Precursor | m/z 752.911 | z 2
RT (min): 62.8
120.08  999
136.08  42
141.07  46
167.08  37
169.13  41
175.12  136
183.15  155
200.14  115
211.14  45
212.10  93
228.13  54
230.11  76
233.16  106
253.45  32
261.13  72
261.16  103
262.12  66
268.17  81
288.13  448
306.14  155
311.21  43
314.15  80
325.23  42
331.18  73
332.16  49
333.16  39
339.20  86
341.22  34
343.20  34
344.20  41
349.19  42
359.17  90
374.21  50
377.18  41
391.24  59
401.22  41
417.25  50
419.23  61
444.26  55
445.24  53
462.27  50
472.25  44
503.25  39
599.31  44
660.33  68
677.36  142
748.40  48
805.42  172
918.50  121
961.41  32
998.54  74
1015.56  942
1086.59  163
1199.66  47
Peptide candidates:
  GTFLAPLGAPYIER [99%]
Modified residues: none; Elemental formula: C71H109N17O19; Calculated mass: 1503.8086 Da; Bond coverage: 9 of 13; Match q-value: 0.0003; Measured neutral mass: 1503.807 Da
Labelled peaks: 120.08 (imm(F)) | 136.08 (imm(Y)) | 141.07 (b2-H2O) | 175.12 (y1) | 183.15 (int. PL-CO) | 211.14 (int. PL) | 233.16 (int. FL-CO) | 261.16 (int. FL) | 268.17 (int. PLG) | 288.13 (b3-H2O) | 306.14 (b3) | 332.16 (int. APY) | 339.20 (int. APLG) | 374.21 (int. PYI) | 391.24 (a4) | 417.25 (y3) | 419.23 (b4) | 445.24 (int. APYI) | 472.25 (b5-H2O) | 503.25 (int. PYIE) | 660.33 (y5-NH3) | 677.36 (y5) | 748.40 (y6) | 805.42 (y7) | 918.50 (y8) | 998.54 (y9-NH3) | 1015.56 (y9) | 1086.59 (y10)

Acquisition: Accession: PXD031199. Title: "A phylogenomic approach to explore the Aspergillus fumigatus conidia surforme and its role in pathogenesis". Experimental condition: material: conidial surface peptides (trypsin shaving); medium: potato dextrose agar. Protease for the digest: trypsin. Source instrument: Q Exactive HF.